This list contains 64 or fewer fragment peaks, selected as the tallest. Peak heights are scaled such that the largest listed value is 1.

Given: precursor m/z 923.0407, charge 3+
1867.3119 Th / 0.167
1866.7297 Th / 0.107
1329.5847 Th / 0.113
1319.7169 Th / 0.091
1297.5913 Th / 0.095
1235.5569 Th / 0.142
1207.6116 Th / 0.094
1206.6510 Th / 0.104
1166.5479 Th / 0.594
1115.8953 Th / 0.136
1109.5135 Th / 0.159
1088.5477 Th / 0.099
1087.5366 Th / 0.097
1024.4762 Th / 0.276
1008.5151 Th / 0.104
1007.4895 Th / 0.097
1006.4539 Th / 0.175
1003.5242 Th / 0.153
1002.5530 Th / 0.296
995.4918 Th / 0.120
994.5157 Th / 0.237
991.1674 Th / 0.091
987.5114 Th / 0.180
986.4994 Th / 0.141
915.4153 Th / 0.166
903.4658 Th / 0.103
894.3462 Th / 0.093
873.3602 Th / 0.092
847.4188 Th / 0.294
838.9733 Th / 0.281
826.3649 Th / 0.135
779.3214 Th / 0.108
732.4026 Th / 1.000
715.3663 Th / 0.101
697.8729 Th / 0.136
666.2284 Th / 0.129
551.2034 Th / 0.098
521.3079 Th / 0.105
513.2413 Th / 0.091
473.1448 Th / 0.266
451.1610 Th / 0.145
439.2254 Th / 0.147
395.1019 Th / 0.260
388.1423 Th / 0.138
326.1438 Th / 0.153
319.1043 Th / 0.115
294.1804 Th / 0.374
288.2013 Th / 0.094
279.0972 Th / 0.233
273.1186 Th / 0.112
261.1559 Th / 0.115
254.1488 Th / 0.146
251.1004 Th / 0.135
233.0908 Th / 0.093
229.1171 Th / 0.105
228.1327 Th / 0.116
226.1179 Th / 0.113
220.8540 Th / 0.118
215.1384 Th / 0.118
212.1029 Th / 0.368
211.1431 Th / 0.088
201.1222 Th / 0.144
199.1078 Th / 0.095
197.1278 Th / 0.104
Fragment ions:
a2 251.1004
y4++ 261.1559
internal SGQ 273.1186
b2 279.0972
y2 294.1804
internal GM[Oxidation]N 319.1043
internal PNN 326.1438
internal MGDF 451.1610
y4 521.3079
b5 551.2034
b6 666.2284
y6-NH3 715.3663
y6 732.4026
b7 779.3214
y7 847.4188
b8 894.3462
y8 994.5157
y9 1109.5135
y10 1166.5479
y11 1297.5913
Putative peptide: YDSGQDLDEEGM[Oxidation]NMGDFDPNNIFK, probability 90%; or YDSGQDLDEEGMNM[Oxidation]GDFDPNNIFK, probability 5%
Modified residues: oxidation on M12 | Monoisotopic mass: 2766.1061 Da | Share of listed intensity explained: 41% | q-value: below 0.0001 | From protein: DnaJ homolog subfamily C member 7 (DNAJC7, Q99615) | Position in protein: 447-470 | Stretches of unproven order: Y1-D2, S3-Q5, E9-N13, P19-N20, N21-I22, F23-K24

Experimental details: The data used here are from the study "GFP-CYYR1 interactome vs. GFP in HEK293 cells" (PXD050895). Sample organism: Homo sapiens. Sample conditions: strain: HEK293; material: cell lysate; extract: GFP-Trap affinity pull-down. Protease: trypsin. Tandem mass spectra were obtained on Q Exactive HF-X by means of HCD fragmentation.